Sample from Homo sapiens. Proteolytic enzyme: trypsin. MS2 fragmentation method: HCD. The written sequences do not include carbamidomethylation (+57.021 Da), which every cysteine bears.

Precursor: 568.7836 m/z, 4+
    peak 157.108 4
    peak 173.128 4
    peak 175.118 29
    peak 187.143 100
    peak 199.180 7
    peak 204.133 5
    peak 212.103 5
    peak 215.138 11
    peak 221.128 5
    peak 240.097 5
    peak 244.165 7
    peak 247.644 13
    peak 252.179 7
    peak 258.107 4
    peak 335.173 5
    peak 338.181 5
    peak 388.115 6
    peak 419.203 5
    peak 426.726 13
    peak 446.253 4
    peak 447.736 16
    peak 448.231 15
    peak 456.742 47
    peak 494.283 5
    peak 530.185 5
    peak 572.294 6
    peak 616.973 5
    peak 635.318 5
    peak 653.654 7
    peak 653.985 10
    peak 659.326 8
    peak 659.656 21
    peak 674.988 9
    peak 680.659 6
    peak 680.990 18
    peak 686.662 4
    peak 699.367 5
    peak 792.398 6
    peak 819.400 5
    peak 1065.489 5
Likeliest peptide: TIQEM(ox)QQKLEDFRDYRR (90%)
PTMs: oxidation on M5; Elemental formula: C96H154N30O32S; Monoisotopic mass: 2271.1066 Da; Mass error: -0.6 ppm; Matched intensity: 60%; Observed mass: 2271.105 Da
Ion assignments: 187.143 is a2, 456.742 is y6++, 175.118 is y1, 447.736 is y6-H2O++, 448.231 is y6-NH3++, 247.644 is y3++, 215.138 is b2, 240.097 is int(QE-H2O), 699.367 is y10++, 635.318 is y9++, 494.283 is y3, 419.203 is int(DFR), 258.107 is int(QE), 157.108 is y1-H2O, 686.662 is y15+++